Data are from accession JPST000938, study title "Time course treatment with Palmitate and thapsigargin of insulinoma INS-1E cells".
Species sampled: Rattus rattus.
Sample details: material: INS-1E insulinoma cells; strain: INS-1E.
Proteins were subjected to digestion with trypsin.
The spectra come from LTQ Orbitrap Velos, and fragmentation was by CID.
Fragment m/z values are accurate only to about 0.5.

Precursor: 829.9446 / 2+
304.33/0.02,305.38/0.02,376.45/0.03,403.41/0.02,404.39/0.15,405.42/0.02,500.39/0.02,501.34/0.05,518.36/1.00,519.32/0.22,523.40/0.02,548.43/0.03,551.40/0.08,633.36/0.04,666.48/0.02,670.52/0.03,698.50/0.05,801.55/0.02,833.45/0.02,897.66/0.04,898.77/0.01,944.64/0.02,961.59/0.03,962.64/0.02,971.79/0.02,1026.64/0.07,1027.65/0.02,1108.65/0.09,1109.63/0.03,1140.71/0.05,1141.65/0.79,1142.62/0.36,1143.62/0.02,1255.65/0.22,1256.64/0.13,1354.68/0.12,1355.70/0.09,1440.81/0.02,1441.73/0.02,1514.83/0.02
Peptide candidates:
1. (itraq8)-VFFQAEDPFVR (almost certain, 99%)
PTMs: an iTRAQ 8-plex tag on the N-terminus; Calculated mass: 1657.8771 Da; Precursor error: -1.5 ppm; Share of listed intensity explained: 89%; Bonds covered: 7 of 10; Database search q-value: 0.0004; Protein match: Activator of basal transcription 1 (Abt1, Q4KLM5); Observed mass: 1657.875 Da
Fragment assignments:
mz,ion
376.45,a1
403.41,y3-18
404.39,b1
405.42,b1 isotope
500.39,y4-18
501.34,y4-17
518.36,y4
519.32,y4 isotope
523.40,a2
551.40,b2
633.36,y5
670.52,a3
698.50,b3
833.45,y7
897.66,b5
898.77,b5 isotope
944.64,y8-17
961.59,y8
962.64,y8 isotope
1026.64,b6
1027.65,b6 isotope
1108.65,y9
1109.63,y9 isotope
1141.65,b7
1142.62,b7 isotope
1255.65,y10
1256.64,y10 isotope